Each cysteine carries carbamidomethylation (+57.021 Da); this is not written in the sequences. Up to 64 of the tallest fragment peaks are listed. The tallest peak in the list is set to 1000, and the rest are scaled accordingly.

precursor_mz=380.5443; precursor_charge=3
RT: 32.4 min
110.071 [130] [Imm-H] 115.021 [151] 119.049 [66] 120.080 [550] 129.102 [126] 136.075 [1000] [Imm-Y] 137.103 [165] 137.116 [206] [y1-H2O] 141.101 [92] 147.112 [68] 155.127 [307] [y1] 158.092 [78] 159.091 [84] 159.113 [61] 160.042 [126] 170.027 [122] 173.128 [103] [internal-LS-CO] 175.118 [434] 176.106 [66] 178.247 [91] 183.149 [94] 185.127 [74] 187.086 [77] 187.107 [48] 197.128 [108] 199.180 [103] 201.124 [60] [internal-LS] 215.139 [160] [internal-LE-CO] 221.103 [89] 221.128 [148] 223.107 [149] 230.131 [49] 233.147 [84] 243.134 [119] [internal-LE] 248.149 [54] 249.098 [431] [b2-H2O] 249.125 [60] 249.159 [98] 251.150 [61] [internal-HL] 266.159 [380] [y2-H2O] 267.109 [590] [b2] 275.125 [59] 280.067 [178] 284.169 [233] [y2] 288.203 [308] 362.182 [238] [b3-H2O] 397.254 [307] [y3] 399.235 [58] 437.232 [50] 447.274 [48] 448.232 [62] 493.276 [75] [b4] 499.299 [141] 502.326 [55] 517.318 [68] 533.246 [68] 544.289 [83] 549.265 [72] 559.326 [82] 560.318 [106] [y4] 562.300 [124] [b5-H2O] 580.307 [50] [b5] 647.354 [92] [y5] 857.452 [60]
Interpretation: EHLLSYLEK[Label:13C(6)15N(2)]
Reliability: 99%
Alternatives: none in contention
Modified residues: a heavy SILAC label on K9 | Formula: C46[13C]6H82N10[15N]2O16 | Calculated monoisotopic mass: 1138.6114 Da | Precursor mass error: -0.3 ppm | Bonds covered: 6 of 8 | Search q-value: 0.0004 | From protein: Tropomodulin-3 (TMOD3, Q9NYL9) | Location: 67-75 | Protein's organism: Homo sapiens | Measured neutral mass: 1138.611 Da | Residues the ladder does not order: E1-H2

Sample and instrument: The sample was prepared from Homo sapiens. Sample details: strain: PC-3; material: cells; extract: streptavidin pull-down of APEX-biotinylated proteins; silac mix: light empty-vector APEX control and heavy APEX-G3BP1. Digested with trypsin. Peptides were fragmented with HCD and the spectra were recorded on Orbitrap Fusion Lumos.